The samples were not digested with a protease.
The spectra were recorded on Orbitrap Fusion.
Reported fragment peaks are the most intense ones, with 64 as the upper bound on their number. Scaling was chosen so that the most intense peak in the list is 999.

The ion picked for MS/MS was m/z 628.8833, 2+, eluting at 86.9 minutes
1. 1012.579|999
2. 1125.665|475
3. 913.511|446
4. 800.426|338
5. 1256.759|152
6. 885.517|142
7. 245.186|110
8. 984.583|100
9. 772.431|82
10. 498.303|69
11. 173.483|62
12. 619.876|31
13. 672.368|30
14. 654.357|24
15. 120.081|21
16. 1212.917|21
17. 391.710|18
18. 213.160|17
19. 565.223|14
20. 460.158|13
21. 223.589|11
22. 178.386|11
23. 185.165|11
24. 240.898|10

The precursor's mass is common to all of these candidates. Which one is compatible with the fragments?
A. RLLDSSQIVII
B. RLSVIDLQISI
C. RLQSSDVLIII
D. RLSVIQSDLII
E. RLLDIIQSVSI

A (RLLDSSQIVII).

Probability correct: 0.99
Annotation: 1012.579 is b9, 1125.665 is b10, 913.511 is b8, 800.426 is b7, 1256.759 is precursor, 885.517 is a8, 245.186 is y2, 984.583 is a9, 772.431 is a7, 498.303 is b4, 619.876 is precursor-H2O^2+, 672.368 is b6, 654.357 is b6-H2O, 391.710 is b7-H2O^2+, 213.160 is int IV, 185.165 is int IV-CO